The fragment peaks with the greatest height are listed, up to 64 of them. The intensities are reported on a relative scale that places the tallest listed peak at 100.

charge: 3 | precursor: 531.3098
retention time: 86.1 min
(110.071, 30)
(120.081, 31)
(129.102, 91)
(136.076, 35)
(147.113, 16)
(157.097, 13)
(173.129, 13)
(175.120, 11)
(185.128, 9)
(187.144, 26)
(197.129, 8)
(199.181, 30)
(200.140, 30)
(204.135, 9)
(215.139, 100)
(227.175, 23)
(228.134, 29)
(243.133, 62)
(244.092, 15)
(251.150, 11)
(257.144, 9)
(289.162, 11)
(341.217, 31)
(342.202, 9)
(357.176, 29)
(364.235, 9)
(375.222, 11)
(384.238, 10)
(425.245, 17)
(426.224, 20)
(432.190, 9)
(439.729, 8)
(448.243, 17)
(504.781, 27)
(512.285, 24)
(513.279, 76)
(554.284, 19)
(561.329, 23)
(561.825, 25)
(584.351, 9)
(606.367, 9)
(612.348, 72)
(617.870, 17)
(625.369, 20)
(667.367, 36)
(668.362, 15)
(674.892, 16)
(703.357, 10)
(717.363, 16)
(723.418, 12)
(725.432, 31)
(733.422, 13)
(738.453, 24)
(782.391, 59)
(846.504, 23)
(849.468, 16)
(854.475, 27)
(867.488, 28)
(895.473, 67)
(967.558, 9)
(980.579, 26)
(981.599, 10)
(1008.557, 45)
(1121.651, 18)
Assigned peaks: y1 +K (147.113), y3 +LD (375.222), y4 +H (512.285), y5 +L (625.369), y6 +L (738.453), y7 +E (867.488), y8 +L (980.579), b3 +RIN (384.238), b4 +E (513.279), b4++ (257.144), b5 +V (612.348), b6 +L (725.432), b7 +E (854.475), b8 +L (967.558), b12++ (723.418), y1-H2O (129.102), y7-H2O++ (425.245), a5 (584.351), internal EVL (342.202), internal INE (357.176), internal LLH (364.235), immonium H (110.071)
Candidates, best first:
- RINEVLELLHLDK [near certain, 99%]
PTMs: none | Chemical formula: C71H122N20O21 | Theoretical neutral mass: 1590.9093 Da | Mass error: -1.1 ppm | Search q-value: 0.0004 | Observed mass: 1590.908 Da | Order not shown by the fragments: R1-N3, L11-D12

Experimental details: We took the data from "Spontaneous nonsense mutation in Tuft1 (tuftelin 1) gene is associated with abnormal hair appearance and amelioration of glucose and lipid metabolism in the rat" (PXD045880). The sample material stems from Rattus norvegicus. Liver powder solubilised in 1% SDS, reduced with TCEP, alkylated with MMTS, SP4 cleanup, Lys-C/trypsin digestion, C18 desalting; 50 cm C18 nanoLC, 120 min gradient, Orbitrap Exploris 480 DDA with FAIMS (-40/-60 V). Conditions of this sample: strain: BXH6 recombinant inbred; material: liver; genotype: wild type. Enzyme used for proteolysis: trypsin. These are HCD spectra acquired on Orbitrap Exploris 480.